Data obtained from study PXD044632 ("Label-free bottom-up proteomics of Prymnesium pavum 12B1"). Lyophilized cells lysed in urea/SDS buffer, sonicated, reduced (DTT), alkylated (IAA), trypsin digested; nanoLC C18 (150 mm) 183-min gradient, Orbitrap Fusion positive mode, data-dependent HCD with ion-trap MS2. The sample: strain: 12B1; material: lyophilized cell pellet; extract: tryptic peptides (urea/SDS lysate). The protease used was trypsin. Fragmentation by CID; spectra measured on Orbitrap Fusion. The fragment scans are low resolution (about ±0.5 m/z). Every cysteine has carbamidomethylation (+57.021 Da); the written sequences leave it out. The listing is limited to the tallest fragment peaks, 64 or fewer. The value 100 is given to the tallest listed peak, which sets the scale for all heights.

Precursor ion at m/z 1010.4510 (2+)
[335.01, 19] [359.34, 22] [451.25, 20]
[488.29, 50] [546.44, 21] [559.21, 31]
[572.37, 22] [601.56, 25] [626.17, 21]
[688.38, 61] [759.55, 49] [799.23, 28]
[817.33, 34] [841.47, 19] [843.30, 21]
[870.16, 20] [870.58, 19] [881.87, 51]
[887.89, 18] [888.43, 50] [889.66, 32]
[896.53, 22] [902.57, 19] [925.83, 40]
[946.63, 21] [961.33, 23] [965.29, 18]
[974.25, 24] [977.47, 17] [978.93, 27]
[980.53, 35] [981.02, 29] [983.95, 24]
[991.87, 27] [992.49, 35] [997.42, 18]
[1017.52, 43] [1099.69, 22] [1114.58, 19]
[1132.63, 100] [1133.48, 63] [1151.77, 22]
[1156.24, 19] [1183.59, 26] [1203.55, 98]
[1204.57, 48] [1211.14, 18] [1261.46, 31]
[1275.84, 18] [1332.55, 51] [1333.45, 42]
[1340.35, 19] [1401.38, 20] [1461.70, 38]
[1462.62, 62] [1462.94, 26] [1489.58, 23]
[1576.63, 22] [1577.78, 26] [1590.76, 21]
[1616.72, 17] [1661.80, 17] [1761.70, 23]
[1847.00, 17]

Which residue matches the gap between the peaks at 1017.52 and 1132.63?
The separation is 115.11, consistent with aspartate (D) at residue mass 115.03.

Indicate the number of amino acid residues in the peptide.
18 residues long.

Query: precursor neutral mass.
Subtract 1.00728 from the m/z and multiply the result by 2: 2018.887 Da.

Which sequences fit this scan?
SAVWDEEADEEAEAEVLK
Conf.: firm, 99%
Lower-ranked matches: none in contention

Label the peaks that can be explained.
1132.63 [y10], 1203.55 [y11], 1133.48 [y10 isotope], 688.38 [y6], 1332.55 [y12 or b12], 881.87 [y15^2+], 488.29 [y4], 888.43 [y8], 759.55 [y7], 1204.57 [y11 isotope], 1017.52 [y9], 1461.70 [y13], 817.33 [b7], 559.21 [b5], 1261.46 [b11], 799.23 [b7-H2O], 1577.78 [y14 isotope], 1576.63 [y14], 359.34 [y3], 1114.58 [y10-H2O or b10-H2O]

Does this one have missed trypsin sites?
It has none.

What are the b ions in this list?
b5, b7 and b11.